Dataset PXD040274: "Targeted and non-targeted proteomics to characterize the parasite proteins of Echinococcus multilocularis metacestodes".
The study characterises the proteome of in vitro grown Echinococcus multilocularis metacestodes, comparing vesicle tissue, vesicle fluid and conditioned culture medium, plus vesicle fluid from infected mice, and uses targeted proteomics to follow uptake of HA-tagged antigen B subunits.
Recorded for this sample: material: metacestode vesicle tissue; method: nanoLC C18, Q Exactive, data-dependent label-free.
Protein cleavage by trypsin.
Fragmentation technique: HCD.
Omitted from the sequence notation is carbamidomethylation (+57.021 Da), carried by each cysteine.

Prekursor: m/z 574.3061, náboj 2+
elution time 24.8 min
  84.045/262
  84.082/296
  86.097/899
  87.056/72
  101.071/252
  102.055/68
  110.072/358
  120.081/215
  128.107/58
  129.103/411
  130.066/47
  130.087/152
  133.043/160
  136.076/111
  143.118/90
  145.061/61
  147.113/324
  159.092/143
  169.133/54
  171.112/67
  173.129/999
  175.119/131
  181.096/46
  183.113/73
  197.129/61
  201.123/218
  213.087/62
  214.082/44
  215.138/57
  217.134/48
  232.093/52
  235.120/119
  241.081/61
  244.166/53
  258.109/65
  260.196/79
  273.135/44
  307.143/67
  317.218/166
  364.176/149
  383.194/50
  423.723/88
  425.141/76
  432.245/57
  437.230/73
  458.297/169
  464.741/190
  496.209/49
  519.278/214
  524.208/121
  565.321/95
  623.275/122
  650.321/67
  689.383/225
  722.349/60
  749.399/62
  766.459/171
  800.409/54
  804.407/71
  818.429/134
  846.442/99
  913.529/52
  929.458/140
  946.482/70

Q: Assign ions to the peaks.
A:
- y1, 147.113
- y2, 307.143
- y5, 650.321
- y7, 846.442
- y7^2, 423.723
- b2, 201.123
- y1-18, 129.103
- y1-17, 130.087
- b2-18, 183.113
- a2, 173.129
- Imm-E-18, 84.045
- Imm-K-17, 84.082
- Imm-L/I, 86.097
- Imm-E, 102.055
- Imm-C(cam), 133.043

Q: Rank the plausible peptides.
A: ISTPVETLCK 95%
Probable co-eluting peptide: SIQEGLSDGLK [z=2] - y2 260.196, y3 317.218, y4 432.245, y5 519.278, y7 689.383, y8 818.429, y9 946.482